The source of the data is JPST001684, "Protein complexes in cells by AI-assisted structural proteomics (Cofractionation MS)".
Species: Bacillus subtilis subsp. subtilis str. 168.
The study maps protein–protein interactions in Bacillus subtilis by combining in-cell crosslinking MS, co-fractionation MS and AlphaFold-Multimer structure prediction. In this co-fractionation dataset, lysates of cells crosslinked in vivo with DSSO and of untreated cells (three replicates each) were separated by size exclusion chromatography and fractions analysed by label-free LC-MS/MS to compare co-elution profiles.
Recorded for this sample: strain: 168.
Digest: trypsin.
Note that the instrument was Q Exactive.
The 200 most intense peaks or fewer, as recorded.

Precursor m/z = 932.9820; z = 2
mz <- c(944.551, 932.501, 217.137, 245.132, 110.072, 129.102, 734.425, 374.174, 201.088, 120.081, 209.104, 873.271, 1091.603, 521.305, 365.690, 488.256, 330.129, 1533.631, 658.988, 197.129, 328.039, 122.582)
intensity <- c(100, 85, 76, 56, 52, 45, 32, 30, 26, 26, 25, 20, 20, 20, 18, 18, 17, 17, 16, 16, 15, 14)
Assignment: MLEAAEEFPINVGFLGK
Conf.: 90%
Other possibilities: none found
PTMs: none | Formula: C86H133N19O25S | Calculated monoisotopic mass: 1863.9441 Da | Mass error: +2.9 ppm | Backbone bonds with an ion: 6 of 16 | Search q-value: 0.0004 | Source protein: Urease subunit alpha (ureC, P77837) | Residues the ladder does not order: M1-L2, A4-E7, P9-I10, N11-V12, G13-K17
Peak assignments: 120.081 is immonium F, 129.102 is y1-H2O, 201.088 is int. EA, 217.137 is a2, 245.132 is b2, 330.129 is int. AEE, 374.174 is b3, 521.305 is y5, 734.425 is y7, 944.551 is y9, 1091.603 is y10